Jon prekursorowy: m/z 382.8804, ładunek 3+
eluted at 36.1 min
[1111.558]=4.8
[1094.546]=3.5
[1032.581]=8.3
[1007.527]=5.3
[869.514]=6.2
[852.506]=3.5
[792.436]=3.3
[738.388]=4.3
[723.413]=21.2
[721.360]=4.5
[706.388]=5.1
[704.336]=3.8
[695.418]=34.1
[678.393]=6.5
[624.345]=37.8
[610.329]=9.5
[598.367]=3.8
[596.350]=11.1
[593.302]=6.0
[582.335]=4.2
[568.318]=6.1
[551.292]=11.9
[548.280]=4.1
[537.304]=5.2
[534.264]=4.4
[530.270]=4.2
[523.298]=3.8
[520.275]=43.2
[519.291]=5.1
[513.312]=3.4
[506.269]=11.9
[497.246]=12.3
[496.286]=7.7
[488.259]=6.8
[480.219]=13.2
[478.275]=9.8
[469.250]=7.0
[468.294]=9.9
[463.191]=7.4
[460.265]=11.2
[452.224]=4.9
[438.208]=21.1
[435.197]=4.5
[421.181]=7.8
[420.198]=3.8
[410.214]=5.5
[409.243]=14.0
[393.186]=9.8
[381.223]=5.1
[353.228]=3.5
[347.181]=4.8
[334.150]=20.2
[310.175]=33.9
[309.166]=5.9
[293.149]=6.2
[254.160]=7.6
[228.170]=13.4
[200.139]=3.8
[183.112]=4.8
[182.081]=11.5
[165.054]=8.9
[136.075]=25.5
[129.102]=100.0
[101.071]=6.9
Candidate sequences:
  NPRELQVKY (confident, 99%)
Mods: none
Calculated mass: 1145.6193 Da
Precursor error: +0.1 ppm
Bonds covered: 6 of 8
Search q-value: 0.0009
From protein: Modulator of apoptosis 1 (MOAP1, Q96BY2)
Residues: 246-254
Observed mass: 1145.619 Da
Marked peaks:
- 101.071: imm Q
- 136.075: imm Y
- 182.081: y_1
- 293.149: y_2-NH3
- 310.175: y_2
- 409.243: y_3
- 469.250: a_4
- 480.219: b_4-NH3
- 496.286: int(PREL)
- 497.246: b_4
- 519.291: y_4-H2O
- 520.275: y_4-NH3
- 537.304: y_4
- 582.335: a_5
- 593.302: b_5-NH3
- 610.329: b_5
- 624.345: int(PRELQ)
- 721.360: b_6-NH3
- 723.413: int(PRELQV)
- 738.388: b_6
- 1032.581: y_8

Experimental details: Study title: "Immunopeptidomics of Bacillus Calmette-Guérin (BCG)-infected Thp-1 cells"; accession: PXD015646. Recorded for this sample: organism: Homo sapiens infected with Mycobacterium bovis BCG; strain: THP-1; material: macrophage-like cells (PMA-differentiated); treatment: infection with BCG-GFP; extract: HLA class I-bound peptides (W6/32 immunoprecipitation); fraction: pooled even HPLC fractions. Measurement was carried out with no protease digestion. Tandem mass spectra were obtained on Orbitrap Fusion Lumos.